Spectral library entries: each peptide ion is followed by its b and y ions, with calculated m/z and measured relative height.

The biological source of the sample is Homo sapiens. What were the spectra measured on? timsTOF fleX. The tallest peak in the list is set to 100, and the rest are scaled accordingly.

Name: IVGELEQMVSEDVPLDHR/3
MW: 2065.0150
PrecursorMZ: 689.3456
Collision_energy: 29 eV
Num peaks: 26
312.178 20 y2+
399.224 28 b4+
427.205 37 y3+
512.308 28 b5+
534.259 31 y9++
540.289 28 y4+
583.794 34 y10++
637.342 50 y5+
641.350 16 b6+
649.314 16 y11++
713.343 37 y12++
736.410 35 y6+
769.409 11 b7+
777.865 54 y13++
834.406 70 y14++
851.437 27 y7+
898.928 100 y15++
900.450 7 b8+
927.439 87 y16++
976.973 42 y17++
980.480 11 y8+
999.518 35 b9+
1067.512 33 y9+
1166.580 15 y10+
1297.620 23 y11+
1330.620 18 b12+

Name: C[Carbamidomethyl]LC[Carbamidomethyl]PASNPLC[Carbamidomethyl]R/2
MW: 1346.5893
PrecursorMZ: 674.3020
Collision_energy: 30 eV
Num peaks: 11
274.122 36 b2+
434.153 100 b3+
545.286 51 y4+
602.242 28 b5+
659.329 53 y5+
689.275 44 b6+
746.361 54 y6+
817.398 17 y7+
914.451 78 y8+
1074.482 54 y9+
1187.566 31 y10+

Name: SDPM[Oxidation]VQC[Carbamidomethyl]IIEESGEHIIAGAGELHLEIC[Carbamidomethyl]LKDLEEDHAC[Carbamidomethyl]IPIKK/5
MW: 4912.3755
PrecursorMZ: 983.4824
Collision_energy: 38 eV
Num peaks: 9
275.208 32 y2+
447.154 100 b4+
546.223 72 b5+
674.281 83 b6+
829.496 37 y7+
834.312 65 b7+
966.555 58 y8+
1106.061 96 y18++
1162.603 11 y19++

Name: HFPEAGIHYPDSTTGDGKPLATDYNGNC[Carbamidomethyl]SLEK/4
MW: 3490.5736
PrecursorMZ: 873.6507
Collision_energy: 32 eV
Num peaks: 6
285.135 52 b2+
445.219 71 b8++
526.751 76 b9++
639.289 48 b6+
752.373 60 b7+
807.367 100 y7+

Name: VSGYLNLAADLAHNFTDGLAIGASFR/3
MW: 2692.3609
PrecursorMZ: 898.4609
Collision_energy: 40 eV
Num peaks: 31
407.193 71 b4+
480.257 71 y4+
520.277 61 b5+
537.278 38 y5+
634.320 48 b6+
650.362 51 y6+
721.399 65 y7+
747.404 18 b7+
753.378 59 y14++
818.441 31 b8+
844.426 83 b16++
845.439 50 y16++
889.478 37 b9+
891.505 39 y9+
902.952 66 y17++
930.450 73 b18++
938.471 69 y18++
973.990 44 y19++
986.992 49 b19++
1004.505 38 b10+
1006.532 34 y10+
1022.510 49 b20++
1030.532 85 y20++
1079.052 80 b21++
1087.553 100 y21++
1107.563 47 b22++
1107.579 38 y11+
1144.095 94 y22++
1254.138 72 y24++
1254.648 88 y12+
1368.691 40 y13+

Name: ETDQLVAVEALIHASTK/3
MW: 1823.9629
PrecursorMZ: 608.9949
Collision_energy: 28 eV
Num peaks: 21
385.232 13 y7++
406.230 52 y4+
474.183 32 b4+
485.272 56 y9++
534.806 40 y10++
543.289 28 y5+
570.325 100 y11++
587.267 21 b5+
619.859 66 y12++
656.373 23 y6+
676.401 50 y13++
686.336 31 b6+
740.430 47 y14++
757.373 6 b7+
769.457 5 y7+
797.944 30 y15++
840.494 43 y8+
856.441 21 b8+
969.536 44 y9+
1068.605 30 y10+
1139.642 21 y11+

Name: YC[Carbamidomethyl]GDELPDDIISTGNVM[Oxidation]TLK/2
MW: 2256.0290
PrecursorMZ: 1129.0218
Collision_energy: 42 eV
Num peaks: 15
496.150 58 b4+
607.348 54 y5+
625.192 9 b5+
721.391 26 y6+
738.276 23 b6+
778.413 50 y7+
879.460 100 y8+
950.356 38 b8+
966.492 21 y9+
1065.383 45 b9+
1079.577 40 y10+
1192.661 9 y11+
1291.551 11 b11+
1479.631 14 b13+
1519.767 45 y14+